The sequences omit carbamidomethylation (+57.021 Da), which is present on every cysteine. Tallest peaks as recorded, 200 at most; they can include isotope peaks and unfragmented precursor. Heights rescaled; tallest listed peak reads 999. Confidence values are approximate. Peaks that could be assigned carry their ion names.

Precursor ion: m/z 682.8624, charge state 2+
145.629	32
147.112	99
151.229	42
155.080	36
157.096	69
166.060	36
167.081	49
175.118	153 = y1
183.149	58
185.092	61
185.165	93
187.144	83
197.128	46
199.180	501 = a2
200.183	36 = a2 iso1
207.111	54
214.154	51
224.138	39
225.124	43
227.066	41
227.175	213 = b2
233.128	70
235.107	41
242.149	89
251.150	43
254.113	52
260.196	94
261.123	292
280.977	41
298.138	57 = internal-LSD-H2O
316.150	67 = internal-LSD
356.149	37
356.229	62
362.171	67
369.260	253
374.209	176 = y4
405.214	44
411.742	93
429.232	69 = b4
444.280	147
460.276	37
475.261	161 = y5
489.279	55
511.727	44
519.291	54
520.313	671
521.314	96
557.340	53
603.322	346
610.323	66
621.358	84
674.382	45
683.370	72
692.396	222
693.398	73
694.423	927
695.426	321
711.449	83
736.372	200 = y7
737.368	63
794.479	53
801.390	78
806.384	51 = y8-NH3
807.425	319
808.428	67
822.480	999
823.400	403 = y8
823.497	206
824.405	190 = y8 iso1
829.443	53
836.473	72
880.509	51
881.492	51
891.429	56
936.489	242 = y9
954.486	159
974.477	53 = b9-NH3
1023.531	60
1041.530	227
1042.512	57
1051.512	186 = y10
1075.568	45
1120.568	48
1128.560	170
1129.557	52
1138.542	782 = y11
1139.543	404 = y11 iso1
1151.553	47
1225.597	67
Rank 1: LLSDLSNFTGAAR (prob. 0.99)
Molecular formula: C59H97N17O20; Theoretical neutral mass: 1363.7096 Da

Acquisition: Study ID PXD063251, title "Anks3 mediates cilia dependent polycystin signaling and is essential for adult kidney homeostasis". Species of origin: Mus musculus. Recorded for this sample: strain: Pkd1 flox/flox; Pax8rtTA; TetOCre; material: primary kidney cell culture; extract: anti-Anks3 immunoprecipitate, 75 kDa gel band. Enzymatic digestion was performed using trypsin. MS used: Q Exactive Plus.